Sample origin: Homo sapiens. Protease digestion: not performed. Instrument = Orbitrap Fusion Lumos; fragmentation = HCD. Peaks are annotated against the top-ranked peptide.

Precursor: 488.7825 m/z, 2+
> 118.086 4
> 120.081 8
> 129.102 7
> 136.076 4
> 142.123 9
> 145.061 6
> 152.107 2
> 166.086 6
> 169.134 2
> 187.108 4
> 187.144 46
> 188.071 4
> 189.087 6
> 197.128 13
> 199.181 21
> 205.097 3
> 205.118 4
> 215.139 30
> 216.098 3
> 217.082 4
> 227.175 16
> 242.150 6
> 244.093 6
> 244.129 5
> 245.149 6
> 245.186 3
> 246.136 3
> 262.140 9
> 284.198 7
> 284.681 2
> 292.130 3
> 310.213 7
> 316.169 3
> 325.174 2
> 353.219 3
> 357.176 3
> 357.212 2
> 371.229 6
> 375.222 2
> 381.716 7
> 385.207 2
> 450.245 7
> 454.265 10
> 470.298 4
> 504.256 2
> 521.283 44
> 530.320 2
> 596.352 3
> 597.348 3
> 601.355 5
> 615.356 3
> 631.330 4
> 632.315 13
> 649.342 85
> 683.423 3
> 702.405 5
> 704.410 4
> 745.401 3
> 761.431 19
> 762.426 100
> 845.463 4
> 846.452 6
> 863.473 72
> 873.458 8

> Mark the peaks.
[(166.086, "y1"), (450.245, "y3"), (521.283, "y4"), (649.342, "y5"), (325.174, "y5^2+"), (762.426, "y6"), (381.716, "y6^2+"), (863.473, "y7"), (215.139, "b2"), (683.423, "b6"), (504.256, "y4-NH3"), (632.315, "y5-NH3"), (745.401, "y6-NH3"), (845.463, "y7-H2O"), (846.452, "y7-NH3"), (197.128, "b2-H2O"), (310.213, "b3-H2O"), (187.144, "a2"), (242.150, "int IQ"), (120.081, "F immonium")]

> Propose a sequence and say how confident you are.
ITIQARQF
ID confidence: 99%

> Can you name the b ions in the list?
b2 and b6.

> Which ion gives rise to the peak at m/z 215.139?
Ion: b2. m/z: 215.139. Corresponds to the first 2 residues (IT), charge 1+.

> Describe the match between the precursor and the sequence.
The m/z should be 488.7824 in theory, so the error is +0.3 ppm.

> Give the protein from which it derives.
Spectrin alpha chain, non-erythrocytic 1 (SPTAN1, Q13813), residues 737 to 744.